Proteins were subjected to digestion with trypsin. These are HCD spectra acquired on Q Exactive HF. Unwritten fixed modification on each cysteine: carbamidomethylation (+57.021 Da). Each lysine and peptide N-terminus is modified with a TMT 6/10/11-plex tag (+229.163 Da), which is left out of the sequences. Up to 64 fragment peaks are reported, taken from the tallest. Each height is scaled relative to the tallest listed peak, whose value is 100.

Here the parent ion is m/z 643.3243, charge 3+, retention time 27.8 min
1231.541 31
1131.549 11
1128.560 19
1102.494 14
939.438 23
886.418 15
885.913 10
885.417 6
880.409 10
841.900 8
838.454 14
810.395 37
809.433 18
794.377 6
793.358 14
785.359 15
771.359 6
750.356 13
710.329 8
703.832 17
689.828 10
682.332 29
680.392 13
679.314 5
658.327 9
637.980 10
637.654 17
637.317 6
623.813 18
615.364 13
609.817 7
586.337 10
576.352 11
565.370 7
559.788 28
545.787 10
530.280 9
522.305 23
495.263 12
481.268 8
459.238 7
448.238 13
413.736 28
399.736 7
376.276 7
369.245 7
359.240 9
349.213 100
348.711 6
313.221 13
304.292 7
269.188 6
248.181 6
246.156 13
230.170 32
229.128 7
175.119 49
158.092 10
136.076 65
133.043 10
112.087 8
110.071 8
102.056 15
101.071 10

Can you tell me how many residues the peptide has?
13 residues.

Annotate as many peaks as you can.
{"175.119": "y1 +R", "246.156": "y2 +A", "359.240": "y3 +L", "522.305": "y4 +Y", "682.332": "y5 +C", "810.395": "y6 +Q", "939.438": "y7 +E", "1102.494": "y8 +Y", "1231.541": "y9 +E", "349.213": "b4^2", "413.736": "b5^2 +E", "495.263": "b6^2 +Y", "559.788": "b7^2 +E", "623.813": "b8^2 +Q", "703.832": "b9^2 +C", "785.359": "b10^2 +Y", "841.900": "b11^2 +L", "158.092": "y1-NH3", "229.128": "y2-NH3", "793.358": "y6-NH3", "565.370": "b3-NH3", "680.392": "b4-NH3", "809.433": "b5-NH3", "637.317": "precursor-H2O^3", "637.654": "precursor-NH3^3", "101.071": "Q immonium", "102.056": "E immonium", "112.087": "R-NH3 immonium", "133.043": "C(cam) immonium", "136.076": "Y immonium", "230.170": "cleaved tag"}

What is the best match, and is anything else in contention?
RPVDEYEQCYLAR
How sure: very strong, 99%
Other candidates: none in contention

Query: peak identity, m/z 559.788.
m/z 559.788 is identified as b7^2, representing the first 7 residues (RPVDEYE), charge 2+.

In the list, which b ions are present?
b4, b5, b6, b7, b8, b9, b10 and b11.

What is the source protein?
Inhibitor of carbonic anhydrase (Inhca, A0ABK0LXQ3), residues 360 to 372; number of other genes with the same peptide: 1.